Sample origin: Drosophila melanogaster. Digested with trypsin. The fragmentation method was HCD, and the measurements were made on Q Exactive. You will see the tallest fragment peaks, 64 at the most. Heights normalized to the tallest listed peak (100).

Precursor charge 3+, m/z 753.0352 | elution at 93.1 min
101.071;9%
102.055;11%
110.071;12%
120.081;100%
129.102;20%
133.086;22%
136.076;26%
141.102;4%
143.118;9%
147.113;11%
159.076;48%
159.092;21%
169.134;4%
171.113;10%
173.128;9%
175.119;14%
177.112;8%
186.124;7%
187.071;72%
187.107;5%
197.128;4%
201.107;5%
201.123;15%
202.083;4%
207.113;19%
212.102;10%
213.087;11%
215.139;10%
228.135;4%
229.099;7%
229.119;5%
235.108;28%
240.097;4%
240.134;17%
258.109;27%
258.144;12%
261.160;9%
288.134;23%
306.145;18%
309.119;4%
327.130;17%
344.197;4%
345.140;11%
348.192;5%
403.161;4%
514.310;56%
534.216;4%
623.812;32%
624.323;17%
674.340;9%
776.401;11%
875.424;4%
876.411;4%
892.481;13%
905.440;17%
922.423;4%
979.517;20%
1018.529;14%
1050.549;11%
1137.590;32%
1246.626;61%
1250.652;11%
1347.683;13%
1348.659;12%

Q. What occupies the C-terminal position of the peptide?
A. Arginine (R)

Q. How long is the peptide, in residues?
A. Residue count: 20.

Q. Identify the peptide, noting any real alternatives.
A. DAASFASFLTPMLEFDPNKR (confident, 99%)

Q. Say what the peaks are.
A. 175.119 -> y1; 514.310 -> y4; 776.401 -> y6; 905.440 -> y7; 1018.529 -> y8; 1246.626 -> y10; 623.812 -> y10^2+; 1347.683 -> y11; 674.340 -> y11^2+; 187.071 -> b2; 258.109 -> b3; 345.140 -> b4; 240.097 -> b3-H2O; 327.130 -> b4-H2O; 159.076 -> a2; 197.128 -> int. LT-H2O; 201.107 -> int. PM-CO; 207.113 -> int. SF-CO; 212.102 -> int. PN; 213.087 -> int. DP; 215.139 -> int. LT; 229.099 -> int. PM; 235.108 -> int. SF; 261.160 -> int. FL; 288.134 -> int. ASF-H2O; 306.145 -> int. ASF; 348.192 -> int. SFL; 102.055 -> imm. E; 120.081 -> imm. F

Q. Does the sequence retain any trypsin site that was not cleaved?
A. 1 missed: after K19.